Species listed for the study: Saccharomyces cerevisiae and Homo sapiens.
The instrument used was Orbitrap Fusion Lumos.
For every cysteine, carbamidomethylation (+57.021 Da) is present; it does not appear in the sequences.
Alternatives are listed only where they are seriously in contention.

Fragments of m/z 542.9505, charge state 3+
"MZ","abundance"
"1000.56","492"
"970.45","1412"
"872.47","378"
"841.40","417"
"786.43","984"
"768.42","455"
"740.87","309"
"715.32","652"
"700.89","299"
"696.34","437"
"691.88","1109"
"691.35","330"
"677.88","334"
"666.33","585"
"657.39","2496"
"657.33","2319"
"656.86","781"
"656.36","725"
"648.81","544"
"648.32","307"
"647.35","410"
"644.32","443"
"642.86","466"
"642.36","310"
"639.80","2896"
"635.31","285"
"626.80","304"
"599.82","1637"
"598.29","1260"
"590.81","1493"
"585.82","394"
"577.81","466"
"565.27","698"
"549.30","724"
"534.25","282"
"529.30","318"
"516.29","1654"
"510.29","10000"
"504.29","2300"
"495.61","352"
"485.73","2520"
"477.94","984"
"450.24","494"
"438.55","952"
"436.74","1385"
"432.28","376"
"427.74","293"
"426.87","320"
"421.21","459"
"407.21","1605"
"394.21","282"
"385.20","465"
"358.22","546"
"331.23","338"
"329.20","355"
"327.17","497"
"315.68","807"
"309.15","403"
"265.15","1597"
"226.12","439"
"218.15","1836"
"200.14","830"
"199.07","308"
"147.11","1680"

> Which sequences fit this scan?
RRFS[+79.9663]TIEPQTIAK
Assignment confidence: 98%

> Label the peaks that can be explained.
- 147.11: y1
- 218.15: y2
- 331.23: y3
- 432.28: y4
- 657.39: y6
- 329.20: y6++
- 786.43: y7
- 1000.56: y9
- 841.40: b6
- 421.21: b6++
- 970.45: b7
- 485.73: b7++
- 534.25: b8++
- 598.29: b9++
- 648.81: b10++
- 740.87: b12++
- 200.14: y2-H2O
- 768.42: y7-H2O
- 529.30: b4-H3PO4
- 265.15: b4-H3PO4++
- 315.68: b5-H3PO4++
- 872.47: b7-H3PO4
- 436.74: b7-H3PO4++
- 549.30: b9-H3PO4++
- 599.82: b10-H3PO4++
- 639.80: b10-H2O++
- 656.36: b11-H3PO4++
- 696.34: b11-H2O++
- 691.88: b12-H3PO4++
- 510.29: precursor-H3PO4+++
- 226.12: internal PQ
- 309.15: internal PQT-H2O
- 327.17: internal PQT
- 656.86: b11-H3PO4++ isotope

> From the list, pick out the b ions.
b6, b7, b8, b9, b10 and b12.

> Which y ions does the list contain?
y1, y2, y3, y4, y6, y7 and y9.